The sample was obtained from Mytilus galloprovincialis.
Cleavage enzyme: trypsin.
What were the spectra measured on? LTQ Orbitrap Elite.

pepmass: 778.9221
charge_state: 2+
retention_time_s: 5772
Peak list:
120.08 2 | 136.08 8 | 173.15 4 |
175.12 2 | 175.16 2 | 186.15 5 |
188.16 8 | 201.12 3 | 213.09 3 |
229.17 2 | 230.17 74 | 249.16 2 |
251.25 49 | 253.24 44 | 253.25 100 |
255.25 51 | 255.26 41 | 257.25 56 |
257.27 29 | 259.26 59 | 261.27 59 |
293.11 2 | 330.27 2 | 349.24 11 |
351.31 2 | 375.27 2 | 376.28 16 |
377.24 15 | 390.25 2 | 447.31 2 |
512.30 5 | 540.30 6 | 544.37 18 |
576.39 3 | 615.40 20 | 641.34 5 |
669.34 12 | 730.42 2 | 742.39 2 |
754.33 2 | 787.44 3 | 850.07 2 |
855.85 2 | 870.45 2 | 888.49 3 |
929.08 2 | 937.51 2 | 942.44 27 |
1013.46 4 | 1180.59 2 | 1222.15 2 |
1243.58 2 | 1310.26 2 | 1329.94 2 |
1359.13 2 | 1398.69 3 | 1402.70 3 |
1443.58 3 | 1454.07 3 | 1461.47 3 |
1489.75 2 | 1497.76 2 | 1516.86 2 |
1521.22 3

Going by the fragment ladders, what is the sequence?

Since the precursor at m/z 778.9221 has charge 2+, its neutral mass is 1555.830 Da.

For the y series, read from the C-terminus and start from water plus a proton (19.018):
y1 376.28: +357.26 = K(+229.16)
y2 447.31: +71.03 = A
y3 544.37: +97.06 = P
y4 615.40: +71.03 = A
y5 730.42: +115.02 = D
y6 787.44: +57.02 = G
y7 888.49: +101.05 = T
y9 1180.59: +292.10 = possibly E + Y (order not shown)
End of the y ladder to MH+: 376.25 = F with the terminal +229.16

b series, N-terminal residue first, counted from a proton (1.007):
b1 377.24: +376.23 = F with the terminal +229.16
b2 540.30: +163.06 = Y
b3 669.34: +129.04 = E
b? 942.44: +273.10 = possibly C(+57.02) + L/I, or S + W (order not shown)

The sequence assigned to this spectrum is [+229.1629]-FYETGDAPAK[+229.1629], and its computed mass is 1555.829 Da.

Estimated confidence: very high, 99%
Labelled peaks: 230.17 -> tag ion, 942.44 -> b6, 615.40 -> y4, 544.37 -> y3, 376.28 -> y1, 377.24 -> b1, 669.34 -> b3, 349.24 -> a1, 136.08 -> immonium Y, 540.30 -> b2, 641.34 -> a3, 512.30 -> a2, 787.44 -> y6, 888.49 -> y7, 120.08 -> immonium F, 1180.59 -> y9, 730.42 -> y5, 447.31 -> y2